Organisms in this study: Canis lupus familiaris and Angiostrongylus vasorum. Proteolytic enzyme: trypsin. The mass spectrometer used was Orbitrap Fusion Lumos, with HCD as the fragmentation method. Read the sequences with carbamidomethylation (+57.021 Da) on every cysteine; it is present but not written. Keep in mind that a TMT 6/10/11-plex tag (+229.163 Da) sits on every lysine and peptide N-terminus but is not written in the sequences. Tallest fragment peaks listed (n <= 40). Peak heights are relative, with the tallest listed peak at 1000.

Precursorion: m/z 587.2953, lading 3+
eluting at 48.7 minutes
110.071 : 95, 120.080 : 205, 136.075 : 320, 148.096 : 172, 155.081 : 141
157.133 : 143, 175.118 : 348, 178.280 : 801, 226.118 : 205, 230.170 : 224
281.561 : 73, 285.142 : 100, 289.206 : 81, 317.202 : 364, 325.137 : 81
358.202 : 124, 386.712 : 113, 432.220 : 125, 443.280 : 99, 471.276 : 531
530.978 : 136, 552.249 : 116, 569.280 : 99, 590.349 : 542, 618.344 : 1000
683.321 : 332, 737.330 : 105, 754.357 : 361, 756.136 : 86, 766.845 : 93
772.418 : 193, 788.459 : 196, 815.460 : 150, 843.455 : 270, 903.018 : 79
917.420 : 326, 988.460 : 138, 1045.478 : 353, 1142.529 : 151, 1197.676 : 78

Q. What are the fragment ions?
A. 618.34 (b4); 590.35 (a4); 471.28 (b3); 317.20 (b1); 754.36 (y6); 1045.48 (y9); 175.12 (y1); 683.32 (y5); 917.42 (y7); 136.08 (imm(Y)); 843.46 (b7); 230.17 (cleaved tag); 226.12 (internal PGA); 120.08 (imm(F)); 772.42 (b6); 1142.53 (y10); 815.46 (a7); 155.08 (internal PG); 988.46 (y8); 432.22 (y3); 552.25 (y4-NH3); 737.33 (y6-NH3); 285.14 (y4++); 443.28 (a3); 569.28 (y4); 110.07 (imm(H)); 289.21 (a1)

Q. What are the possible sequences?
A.
1) SPGFPGAYANHQER (99%)

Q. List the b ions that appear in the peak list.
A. b1, b3, b4, b6 and b7.

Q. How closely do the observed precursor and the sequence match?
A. The calculated value is m/z 587.2953, and the resulting error is 0.0 ppm.